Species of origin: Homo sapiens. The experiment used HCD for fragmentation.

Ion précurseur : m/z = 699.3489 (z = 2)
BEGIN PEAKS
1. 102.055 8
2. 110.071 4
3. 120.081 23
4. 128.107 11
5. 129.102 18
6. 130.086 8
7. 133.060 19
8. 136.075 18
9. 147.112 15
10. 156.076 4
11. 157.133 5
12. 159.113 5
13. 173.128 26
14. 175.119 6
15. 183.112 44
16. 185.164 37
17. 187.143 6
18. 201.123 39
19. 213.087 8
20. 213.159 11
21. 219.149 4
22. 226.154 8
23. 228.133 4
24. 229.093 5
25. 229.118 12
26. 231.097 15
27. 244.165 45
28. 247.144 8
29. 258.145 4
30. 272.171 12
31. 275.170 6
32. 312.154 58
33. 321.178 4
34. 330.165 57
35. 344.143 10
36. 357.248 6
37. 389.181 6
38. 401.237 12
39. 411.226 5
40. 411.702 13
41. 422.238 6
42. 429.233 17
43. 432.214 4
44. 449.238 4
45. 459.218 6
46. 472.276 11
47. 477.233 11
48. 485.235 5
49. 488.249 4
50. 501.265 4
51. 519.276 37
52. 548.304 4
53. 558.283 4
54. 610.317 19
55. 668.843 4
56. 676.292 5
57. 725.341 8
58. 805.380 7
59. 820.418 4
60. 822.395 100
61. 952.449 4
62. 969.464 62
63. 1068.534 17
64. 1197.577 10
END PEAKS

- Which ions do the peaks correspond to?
  y1 = 147.112, y2 = 275.170, y3 = 422.238, y5 = 610.317, y6 = 725.341, y7 = 822.395, y7++ = 411.702, y8 = 969.464, y8++ = 485.235, y9 = 1068.534, y10 = 1197.577, b2 = 201.123, b3 = 330.165, b4 = 429.233, y1-H2O = 129.102, y1-NH3 = 130.086, y2-NH3 = 258.145, b2-H2O = 183.112, b3-H2O = 312.154, b4-H2O = 411.226, a2 = 173.128, a4 = 401.237, internal PD = 213.087, internal VF-CO = 219.149, internal EV = 229.118, internal TE = 231.097, internal VF = 247.144, internal TEVF = 477.233, internal PDSTFQ = 676.292, immonium E = 102.055, immonium F = 120.081

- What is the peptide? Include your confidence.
  VTEVFPDSTFQK [0.99]

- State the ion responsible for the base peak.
  m/z 822.395 is identified as y7, representing the last 7 residues (PDSTFQK), charge 1+.

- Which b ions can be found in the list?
  b2, b3 and b4.

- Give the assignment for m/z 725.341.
  What appears at m/z 725.341 is y6, namely the last 6 residues (DSTFQK), charge 1+.

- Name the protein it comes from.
  Enoyl-CoA delta isomerase 2 (ECI2, O75521), residues 317 to 328.